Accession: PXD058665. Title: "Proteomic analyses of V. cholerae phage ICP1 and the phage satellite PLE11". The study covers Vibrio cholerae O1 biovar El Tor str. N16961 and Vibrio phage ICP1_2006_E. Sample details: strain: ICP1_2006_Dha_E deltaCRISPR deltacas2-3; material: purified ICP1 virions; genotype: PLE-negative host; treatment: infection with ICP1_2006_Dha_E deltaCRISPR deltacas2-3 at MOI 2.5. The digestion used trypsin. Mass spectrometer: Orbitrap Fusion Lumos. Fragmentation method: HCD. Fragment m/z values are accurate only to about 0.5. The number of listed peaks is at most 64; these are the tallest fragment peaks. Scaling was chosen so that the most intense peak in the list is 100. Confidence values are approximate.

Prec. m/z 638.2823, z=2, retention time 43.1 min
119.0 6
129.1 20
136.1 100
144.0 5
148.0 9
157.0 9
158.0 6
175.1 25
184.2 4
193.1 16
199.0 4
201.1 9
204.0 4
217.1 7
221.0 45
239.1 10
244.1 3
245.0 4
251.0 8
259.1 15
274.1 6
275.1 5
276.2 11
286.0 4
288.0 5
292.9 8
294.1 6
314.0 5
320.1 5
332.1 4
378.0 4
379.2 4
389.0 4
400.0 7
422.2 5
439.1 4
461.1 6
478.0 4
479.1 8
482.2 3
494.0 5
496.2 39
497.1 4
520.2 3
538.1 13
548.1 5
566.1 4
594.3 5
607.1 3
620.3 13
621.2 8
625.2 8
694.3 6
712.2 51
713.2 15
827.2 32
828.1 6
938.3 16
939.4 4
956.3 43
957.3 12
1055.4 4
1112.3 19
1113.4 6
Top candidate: YGVEDSEGYTR
Estimated confidence: very strong
PTMs: none | Precursor mass error: +6.7 ppm | Share of listed intensity explained: 54% | Backbone bonds with an ion: 10 of 10 | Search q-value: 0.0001 | Order not shown by the fragments: none
Labelled peaks: y1-H2O at 157.0 | y1 at 175.1 | a2 at 193.1 | b2-NH3 at 204.0 | b2 at 221.0 | y2-NH3 at 259.1 | y2 at 276.2 | b3 at 320.1 | y3-NH3 at 422.2 | y3 at 439.1 | y4 at 496.2 | y4 13C at 497.1 | y5 at 625.2 | y6-H2O at 694.3 | y6 at 712.2 | y6 13C at 713.2 | y7 at 827.2 | y7 13C at 828.1 | y8-H2O at 938.3 | y8 at 956.3 | y8 13C at 957.3 | y9 at 1055.4 | y10 at 1112.3 | y10 13C at 1113.4